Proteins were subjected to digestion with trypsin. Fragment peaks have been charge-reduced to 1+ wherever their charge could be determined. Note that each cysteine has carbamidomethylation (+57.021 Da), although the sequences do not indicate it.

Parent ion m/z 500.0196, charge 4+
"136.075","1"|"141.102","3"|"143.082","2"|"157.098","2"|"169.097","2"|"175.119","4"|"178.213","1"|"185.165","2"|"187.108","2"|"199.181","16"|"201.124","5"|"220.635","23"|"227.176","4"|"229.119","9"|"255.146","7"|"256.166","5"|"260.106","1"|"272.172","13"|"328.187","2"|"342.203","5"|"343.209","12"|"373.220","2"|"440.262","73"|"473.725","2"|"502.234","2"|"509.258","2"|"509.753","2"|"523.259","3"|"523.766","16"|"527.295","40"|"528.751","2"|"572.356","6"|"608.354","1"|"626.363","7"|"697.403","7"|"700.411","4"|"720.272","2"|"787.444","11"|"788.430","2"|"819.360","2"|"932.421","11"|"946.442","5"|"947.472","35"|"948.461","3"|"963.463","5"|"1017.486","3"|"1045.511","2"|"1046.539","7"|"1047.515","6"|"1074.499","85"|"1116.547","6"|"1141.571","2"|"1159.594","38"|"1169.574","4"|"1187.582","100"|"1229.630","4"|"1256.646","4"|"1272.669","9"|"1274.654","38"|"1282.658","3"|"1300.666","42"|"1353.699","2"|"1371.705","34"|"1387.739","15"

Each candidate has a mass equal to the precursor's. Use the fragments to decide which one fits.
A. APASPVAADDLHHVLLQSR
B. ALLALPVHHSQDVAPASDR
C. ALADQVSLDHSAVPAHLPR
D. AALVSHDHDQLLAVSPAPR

Result: D, AALVSHDHDQLLAVSPAPR.

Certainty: 0.99
Ion assignments: y1 +R 175.12, y2 +P 272.17, y3 +A 343.21, y4 +P 440.26, y4²⁺ 220.64, y5 +S 527.30, y6 +V 626.36, y7 +A 697.40, b2 +AA 143.08, b3 +L 256.17, b9 946.44, b9²⁺ 473.73, b10 +Q 1074.50, b11 +L 1187.58, b12 +L 1300.67, b13 +A 1371.71, y2-NH3 255.15, y6-H2O 608.35, b10-H2O²⁺ 528.75, b11-H2O 1169.57, b12-H2O 1282.66, b13-H2O 1353.70, a11 1159.59, a12 1272.67, int. PA-CO 141.10, int. PA 169.10, int. VS 187.11, int. LL-CO 199.18, int. LL 227.18